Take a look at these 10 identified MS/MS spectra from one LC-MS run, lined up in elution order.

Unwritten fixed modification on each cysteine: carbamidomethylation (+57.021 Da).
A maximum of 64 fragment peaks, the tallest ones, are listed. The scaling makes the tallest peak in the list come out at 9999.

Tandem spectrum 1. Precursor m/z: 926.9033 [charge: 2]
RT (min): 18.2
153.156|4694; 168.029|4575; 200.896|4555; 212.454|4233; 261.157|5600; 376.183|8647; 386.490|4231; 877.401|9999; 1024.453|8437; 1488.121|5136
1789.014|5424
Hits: {"LNDENNEFSSNNVDNK": "90%"}
Assigned peaks:
- y2+, 261.157
- y3+, 376.183
- y8+, 877.401
- y9+, 1024.453

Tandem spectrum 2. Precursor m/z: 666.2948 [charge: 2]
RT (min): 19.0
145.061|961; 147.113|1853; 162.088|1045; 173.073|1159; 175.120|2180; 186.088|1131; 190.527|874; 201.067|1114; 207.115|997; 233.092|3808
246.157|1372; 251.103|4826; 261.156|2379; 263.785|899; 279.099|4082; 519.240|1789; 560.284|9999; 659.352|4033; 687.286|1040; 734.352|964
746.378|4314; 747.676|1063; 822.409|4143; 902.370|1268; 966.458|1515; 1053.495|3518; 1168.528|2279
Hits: {"YDSGYNLEENK": "99%"}
Assigned peaks:
- y1+, 147.113
- y2+, 261.156
- y4+, 519.240
- y6+, 746.378
- y8+, 966.458
- y9+, 1053.495
- y10+, 1168.528
- b2+, 279.099
- a2+, 251.103
- internal SG, 145.061

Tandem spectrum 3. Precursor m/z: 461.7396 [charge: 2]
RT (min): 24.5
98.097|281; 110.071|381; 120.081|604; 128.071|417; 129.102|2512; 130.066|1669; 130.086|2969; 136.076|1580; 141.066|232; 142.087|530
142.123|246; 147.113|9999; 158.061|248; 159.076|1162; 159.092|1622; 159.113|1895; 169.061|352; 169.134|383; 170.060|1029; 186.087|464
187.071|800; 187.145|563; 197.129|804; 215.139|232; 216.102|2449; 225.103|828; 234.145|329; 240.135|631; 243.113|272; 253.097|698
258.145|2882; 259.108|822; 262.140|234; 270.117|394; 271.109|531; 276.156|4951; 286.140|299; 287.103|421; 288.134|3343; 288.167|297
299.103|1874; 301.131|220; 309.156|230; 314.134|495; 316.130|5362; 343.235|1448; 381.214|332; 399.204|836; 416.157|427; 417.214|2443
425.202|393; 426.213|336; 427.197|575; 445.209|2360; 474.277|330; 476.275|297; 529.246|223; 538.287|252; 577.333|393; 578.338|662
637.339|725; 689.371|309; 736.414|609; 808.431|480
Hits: {"DAVYMPVK": "99%"}
Assigned peaks:
- y1+, 147.113
- y3+, 343.235
- y4+, 474.277
- y5+, 637.339
- y6+, 736.414
- b2+, 187.071
- b3+, 286.140
- y1-H2O+, 129.102
- y1-NH3+, 130.086
- b2-H2O+, 169.061
- a2+, 159.076
- a3+, 258.145
- imm Y, 136.076

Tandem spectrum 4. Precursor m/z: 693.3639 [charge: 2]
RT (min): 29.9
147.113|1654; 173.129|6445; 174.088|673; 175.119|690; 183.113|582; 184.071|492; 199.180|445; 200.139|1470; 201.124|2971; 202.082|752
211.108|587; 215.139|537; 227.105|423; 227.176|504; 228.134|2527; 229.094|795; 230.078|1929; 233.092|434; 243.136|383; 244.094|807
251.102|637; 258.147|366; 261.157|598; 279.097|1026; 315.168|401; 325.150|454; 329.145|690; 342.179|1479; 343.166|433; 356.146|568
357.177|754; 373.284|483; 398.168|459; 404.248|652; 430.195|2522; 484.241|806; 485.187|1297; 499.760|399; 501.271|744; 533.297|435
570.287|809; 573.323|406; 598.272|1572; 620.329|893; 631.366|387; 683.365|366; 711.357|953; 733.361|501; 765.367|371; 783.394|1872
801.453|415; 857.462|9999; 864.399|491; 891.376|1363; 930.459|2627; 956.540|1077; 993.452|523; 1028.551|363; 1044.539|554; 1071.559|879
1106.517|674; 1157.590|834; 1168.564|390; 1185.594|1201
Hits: {"SLNDVPEEELLK": "99%"}
Assigned peaks:
- y1+, 147.113
- y3+, 373.284
- y5+, 631.366
- y7+, 857.462
- y8+, 956.540
- y9+, 1071.559
- y10+, 1185.594
- b2+, 201.124
- b3+, 315.168
- b4+, 430.195
- y10-NH3+, 1168.564
- b2-H2O+, 183.113
- a2+, 173.129
- internal LL-CO, 199.180
- internal LN-CO, 200.139
- internal ND-CO, 202.082
- internal EL-CO, 215.139
- internal PE, 227.105
- internal LL, 227.176
- internal LN, 228.134
- internal ND, 230.078
- internal EL, 243.136
- internal NDV, 329.145
- internal PEE, 356.146
- internal PEEE, 485.187
- internal PEEEL, 598.272
- internal PEEELL, 711.357

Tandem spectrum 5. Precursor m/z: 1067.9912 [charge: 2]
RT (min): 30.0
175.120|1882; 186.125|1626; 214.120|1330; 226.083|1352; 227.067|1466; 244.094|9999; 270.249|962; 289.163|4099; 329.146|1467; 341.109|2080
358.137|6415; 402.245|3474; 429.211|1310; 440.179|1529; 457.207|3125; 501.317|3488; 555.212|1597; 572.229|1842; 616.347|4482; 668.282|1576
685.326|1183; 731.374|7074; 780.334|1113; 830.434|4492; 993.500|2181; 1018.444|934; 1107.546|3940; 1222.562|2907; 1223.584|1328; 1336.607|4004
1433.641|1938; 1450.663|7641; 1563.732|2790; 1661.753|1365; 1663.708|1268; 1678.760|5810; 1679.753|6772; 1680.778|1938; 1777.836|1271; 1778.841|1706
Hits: {"DQNVDLNNDNYVDDVINR": "99%"}
Assigned peaks:
- y1+, 175.120
- y2+, 289.163
- y3+, 402.245
- y4+, 501.317
- y5+, 616.347
- y6+, 731.374
- y7+, 830.434
- y8+, 993.500
- y9+, 1107.546
- y10+, 1222.562
- y11+, 1336.607
- y12+, 1450.663
- y13+, 1563.732
- y14+, 1678.760
- y15+, 1777.836
- b2+, 244.094
- b3+, 358.137
- b4+, 457.207
- b5+, 572.229
- b6+, 685.326
- y12-NH3+, 1433.641
- y14-NH3+, 1661.753
- b2-H2O+, 226.083
- b2-NH3+, 227.067
- b3-NH3+, 341.109
- b4-NH3+, 440.179
- b5-NH3+, 555.212
- b6-NH3+, 668.282
- a4+, 429.211
- internal NV-CO, 186.125
- internal NV, 214.120
- internal NVD, 329.146
- y14+ 13C, 1679.753
- y15+ 13C, 1778.841

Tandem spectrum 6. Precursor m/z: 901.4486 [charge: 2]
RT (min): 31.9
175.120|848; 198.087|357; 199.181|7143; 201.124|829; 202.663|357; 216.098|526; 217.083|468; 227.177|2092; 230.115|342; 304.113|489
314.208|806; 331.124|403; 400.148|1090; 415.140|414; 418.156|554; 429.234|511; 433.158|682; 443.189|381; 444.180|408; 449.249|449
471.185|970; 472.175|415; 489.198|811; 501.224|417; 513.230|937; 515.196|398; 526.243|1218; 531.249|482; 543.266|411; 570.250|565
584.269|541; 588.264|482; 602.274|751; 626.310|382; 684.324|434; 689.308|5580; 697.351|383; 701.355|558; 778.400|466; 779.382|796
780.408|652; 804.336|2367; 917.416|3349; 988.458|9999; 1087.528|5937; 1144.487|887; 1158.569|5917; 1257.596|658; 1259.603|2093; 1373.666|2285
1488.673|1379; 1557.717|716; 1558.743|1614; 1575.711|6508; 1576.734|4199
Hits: {"IISDNTAVALDYGMYR": "99%"}
Assigned peaks:
- y1+, 175.120
- y4+, 526.243
- y5+, 689.308
- y6+, 804.336
- y7+, 917.416
- y8+, 988.458
- y9+, 1087.528
- y10+, 1158.569
- y11+, 1259.603
- y12+, 1373.666
- y13+, 1488.673
- y14+, 1575.711
- b2+, 227.177
- b3+, 314.208
- b4+, 429.234
- y14-H2O+, 1557.717
- b6-H2O+, 626.310
- b7-H2O+, 697.351
- a2+, 199.181
- internal NT-H2O, 198.087
- internal IS, 201.124
- internal NT, 216.098
- internal DNT, 331.124
- internal SDNT, 418.156
- internal YGMY, 515.196

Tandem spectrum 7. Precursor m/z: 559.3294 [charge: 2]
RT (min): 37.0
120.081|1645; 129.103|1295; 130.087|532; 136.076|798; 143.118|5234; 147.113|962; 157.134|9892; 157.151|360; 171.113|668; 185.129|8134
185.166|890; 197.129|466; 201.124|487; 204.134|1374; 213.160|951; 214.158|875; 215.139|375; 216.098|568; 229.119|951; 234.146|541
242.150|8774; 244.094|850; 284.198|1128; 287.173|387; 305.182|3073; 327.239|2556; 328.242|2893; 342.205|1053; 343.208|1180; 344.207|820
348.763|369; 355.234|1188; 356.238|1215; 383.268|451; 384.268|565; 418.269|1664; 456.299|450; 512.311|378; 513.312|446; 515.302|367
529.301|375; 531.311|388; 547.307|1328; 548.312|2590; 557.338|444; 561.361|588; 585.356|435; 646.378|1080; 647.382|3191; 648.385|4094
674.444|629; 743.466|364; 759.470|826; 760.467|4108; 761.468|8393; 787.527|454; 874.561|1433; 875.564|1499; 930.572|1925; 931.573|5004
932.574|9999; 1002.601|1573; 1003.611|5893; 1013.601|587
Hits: {"NESILTLLSK": "90%"}
Assigned peaks:
- y1+, 147.113
- y2+, 234.146
- y5+, 561.361
- y6+, 674.444
- y7+, 787.527
- y8+, 874.561
- y9+, 1003.611
- b2+, 244.094
- y1-H2O+, 129.103
- y1-NH3+, 130.087
- a2+, 216.098
- y8+ 13C, 875.564

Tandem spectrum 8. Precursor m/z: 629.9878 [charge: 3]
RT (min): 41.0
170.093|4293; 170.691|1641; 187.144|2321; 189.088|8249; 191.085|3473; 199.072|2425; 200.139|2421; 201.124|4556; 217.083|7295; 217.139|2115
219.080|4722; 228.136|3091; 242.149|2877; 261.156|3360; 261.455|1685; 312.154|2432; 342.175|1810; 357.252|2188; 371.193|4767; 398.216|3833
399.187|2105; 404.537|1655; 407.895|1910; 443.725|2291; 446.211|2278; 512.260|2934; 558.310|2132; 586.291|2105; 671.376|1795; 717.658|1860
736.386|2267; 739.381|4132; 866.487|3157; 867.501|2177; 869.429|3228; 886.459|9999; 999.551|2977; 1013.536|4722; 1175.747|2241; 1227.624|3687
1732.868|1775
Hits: {"DTLSMLNNIFNINHNK": "99%"}
Assigned peaks:
- y2+, 261.156
- y3+, 398.216
- y4+, 512.260
- y6+, 739.381
- y7+, 886.459
- y7++, 443.725
- y8+, 999.551
- y10+, 1227.624
- y12++, 736.386
- b2+, 217.083
- y7-NH3+, 869.429
- b2-H2O+, 199.072
- b3-H2O+, 312.154
- b4-H2O+, 399.187
- a2+, 189.088
- internal SM-CO, 191.085
- internal LN-CO, 200.139
- internal LS, 201.124
- internal SM, 219.080
- internal LN, 228.136
- internal LNN, 342.175
- internal SMLN, 446.211

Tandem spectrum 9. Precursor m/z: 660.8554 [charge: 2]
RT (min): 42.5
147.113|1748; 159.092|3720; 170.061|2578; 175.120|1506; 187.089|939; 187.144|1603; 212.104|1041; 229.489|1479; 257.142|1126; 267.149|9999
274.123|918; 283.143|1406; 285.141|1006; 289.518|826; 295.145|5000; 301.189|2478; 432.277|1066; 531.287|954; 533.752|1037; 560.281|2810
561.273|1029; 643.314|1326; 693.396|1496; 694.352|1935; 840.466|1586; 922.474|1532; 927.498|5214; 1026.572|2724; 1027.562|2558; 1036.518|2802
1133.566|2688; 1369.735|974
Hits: {"FFVSFFNTALK": "99%"}
Assigned peaks:
- y1+, 147.113
- y6+, 693.396
- y7+, 840.466
- y8+, 927.498
- y9+, 1026.572
- b2+, 295.145
- a2+, 267.149

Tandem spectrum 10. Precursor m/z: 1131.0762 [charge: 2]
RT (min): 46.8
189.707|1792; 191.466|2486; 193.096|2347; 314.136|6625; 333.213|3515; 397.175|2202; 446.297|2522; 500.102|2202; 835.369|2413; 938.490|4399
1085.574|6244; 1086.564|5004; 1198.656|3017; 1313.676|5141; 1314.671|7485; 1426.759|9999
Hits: {"GYSPTDTLLDIFTNNYISVK": "90%"}
Assigned peaks:
- y3+, 333.213
- y4+, 446.297
- y8+, 938.490
- y9+, 1085.574
- y10+, 1198.656
- y11+, 1313.676
- y12+, 1426.759
- b8+, 835.369
- a2+, 193.096
- internal PTD, 314.136
- y11+ 13C, 1314.671

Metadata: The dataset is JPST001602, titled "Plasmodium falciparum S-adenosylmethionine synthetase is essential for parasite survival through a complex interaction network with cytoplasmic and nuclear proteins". Experimental condition: organism: Plasmodium falciparum; strain: NF54; extract: streptavidin pull-down of biotinylated proteins; method: nanoLC-MS/MS Orbitrap Exploris 480 DDA positive mode. Protease for the digest: trypsin. Dissociation method: HCD.